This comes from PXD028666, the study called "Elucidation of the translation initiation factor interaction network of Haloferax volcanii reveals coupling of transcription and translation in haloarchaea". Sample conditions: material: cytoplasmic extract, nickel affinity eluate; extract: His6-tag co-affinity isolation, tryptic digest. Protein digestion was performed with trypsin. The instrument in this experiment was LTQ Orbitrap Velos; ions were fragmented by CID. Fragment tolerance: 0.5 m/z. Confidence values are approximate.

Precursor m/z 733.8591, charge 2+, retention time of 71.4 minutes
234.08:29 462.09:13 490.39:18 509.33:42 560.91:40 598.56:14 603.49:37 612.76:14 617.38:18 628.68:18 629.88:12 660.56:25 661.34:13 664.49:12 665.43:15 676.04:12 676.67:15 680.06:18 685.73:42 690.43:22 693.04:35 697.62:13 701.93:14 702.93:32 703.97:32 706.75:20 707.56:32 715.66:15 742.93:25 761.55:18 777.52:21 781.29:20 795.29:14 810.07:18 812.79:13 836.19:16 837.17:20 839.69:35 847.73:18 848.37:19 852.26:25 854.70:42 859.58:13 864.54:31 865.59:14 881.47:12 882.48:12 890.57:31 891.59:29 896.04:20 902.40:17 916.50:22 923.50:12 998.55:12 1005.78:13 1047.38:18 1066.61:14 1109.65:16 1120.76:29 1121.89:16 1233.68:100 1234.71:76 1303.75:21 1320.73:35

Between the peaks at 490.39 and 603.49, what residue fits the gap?
The step is 113.10; leucine or isoleucine (L/I) has residue mass 113.08 and matches it.

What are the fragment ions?
| m/z | ion |
|---|---|
| 234.08 | y2 |
| 490.39 | b4 |
| 560.91 | b10(2+) |
| 603.49 | b5 |
| 690.43 | b6 |
| 761.55 | b7 |
| 777.52 | y7 |
| 864.54 | y8 |
| 865.59 | y8 13C |
| 890.57 | b8 |
| 1120.76 | b10 |
| 1121.89 | b10 13C |
| 1233.68 | b11 |
| 1234.71 | b11 13C |
| 1303.75 | b12-NH3 |
| 1320.73 | b12 |

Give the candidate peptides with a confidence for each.
- RYGILSAEDDISQ (0.99)

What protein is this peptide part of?
Small ribosomal subunit protein uS4 (rps4, A0A558G966), residues 81 to 93.

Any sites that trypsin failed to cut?
Missed after R1; count 1.

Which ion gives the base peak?
The peak at m/z 1233.68 is b11: the first 11 residues (RYGILSAEDDI), charge 1+.

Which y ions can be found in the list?
y2, y7 and y8.